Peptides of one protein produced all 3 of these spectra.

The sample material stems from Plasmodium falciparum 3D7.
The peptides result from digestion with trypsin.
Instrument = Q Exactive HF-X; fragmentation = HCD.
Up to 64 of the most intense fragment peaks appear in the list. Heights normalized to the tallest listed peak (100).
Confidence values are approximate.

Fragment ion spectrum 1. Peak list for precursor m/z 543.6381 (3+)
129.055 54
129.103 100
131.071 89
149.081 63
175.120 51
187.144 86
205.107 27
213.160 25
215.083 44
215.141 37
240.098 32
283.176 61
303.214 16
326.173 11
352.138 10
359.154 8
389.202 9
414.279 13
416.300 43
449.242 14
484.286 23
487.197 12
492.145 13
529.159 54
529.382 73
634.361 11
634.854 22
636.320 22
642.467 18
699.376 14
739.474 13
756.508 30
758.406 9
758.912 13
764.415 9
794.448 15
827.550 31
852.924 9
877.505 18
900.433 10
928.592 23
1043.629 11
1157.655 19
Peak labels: 175.120 is y1, 303.214 is y2, 416.300 is y3, 529.382 is y4, 642.467 is y5, 756.508 is y6, 827.550 is y7, 414.279 is y7^2+, 928.592 is y8, 1043.629 is y9, 1157.655 is y10, 758.406 is y13^2+, 215.141 is b2, 739.474 is y6-17, 634.361 is y11-18^2+, 634.854 is y11-17^2+, 699.376 is y12-17^2+, 326.173 is b3-18, 187.144 is a2, 359.154 is TEQ internal, 758.912 is y13^2+ M+1
Hits:
1. LTEQNDTANIILKR (0.99)

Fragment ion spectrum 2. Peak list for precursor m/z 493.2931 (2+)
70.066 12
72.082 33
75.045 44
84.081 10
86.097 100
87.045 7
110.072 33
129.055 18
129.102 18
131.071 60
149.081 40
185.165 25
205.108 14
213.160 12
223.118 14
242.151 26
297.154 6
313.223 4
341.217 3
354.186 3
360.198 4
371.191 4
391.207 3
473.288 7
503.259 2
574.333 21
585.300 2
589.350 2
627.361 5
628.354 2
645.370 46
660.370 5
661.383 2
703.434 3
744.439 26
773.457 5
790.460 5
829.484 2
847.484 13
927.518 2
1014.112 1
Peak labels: 360.198 is y3, 473.288 is y4, 574.333 is y5, 645.370 is y6, 744.439 is y7, 242.151 is b3, 341.217 is b4, 627.361 is y6-18, 313.223 is a4, 185.165 is IV-28 internal, 213.160 is IV internal, 72.082 is V immonium, 86.097 is L/I immonium
Hits:
1. AGIVATLNAR (0.99)

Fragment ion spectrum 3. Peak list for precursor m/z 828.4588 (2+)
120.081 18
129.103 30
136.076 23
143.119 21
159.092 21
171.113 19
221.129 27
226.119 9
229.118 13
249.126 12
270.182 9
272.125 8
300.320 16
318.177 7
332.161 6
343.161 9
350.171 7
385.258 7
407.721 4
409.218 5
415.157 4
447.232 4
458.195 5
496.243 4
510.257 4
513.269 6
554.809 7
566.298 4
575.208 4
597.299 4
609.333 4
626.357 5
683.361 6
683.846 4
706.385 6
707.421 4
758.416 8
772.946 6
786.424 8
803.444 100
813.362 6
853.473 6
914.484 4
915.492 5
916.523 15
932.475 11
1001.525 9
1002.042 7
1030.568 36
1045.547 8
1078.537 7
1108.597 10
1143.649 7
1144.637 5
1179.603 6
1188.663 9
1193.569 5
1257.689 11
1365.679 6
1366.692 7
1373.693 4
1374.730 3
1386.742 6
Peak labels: 409.218 is y3, 609.333 is y5, 706.385 is y6, 803.444 is y7, 916.523 is y8, 1030.568 is y9, 1143.649 is y10, 1257.689 is y11, 1386.742 is y12, 171.113 is b2, 270.182 is b3, 513.269 is b5, 626.357 is b6, 853.473 is b8, 786.424 is y7-17, 496.243 is b5-17, 143.119 is a2, 229.118 is VE internal, 343.161 is VEN internal, 120.081 is F immonium
Hits:
1. AVVENINLPPSLFSR (0.99)

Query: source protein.
DNA helicase (PF3D7_1317100, Q8IEE5).

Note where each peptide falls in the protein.
LTEQNDTANIILKR (465-478), AGIVATLNAR (657-666), AVVENINLPPSLFSR (685-699).

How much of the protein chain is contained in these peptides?
Covered: 39 of 1005 residues = 4%.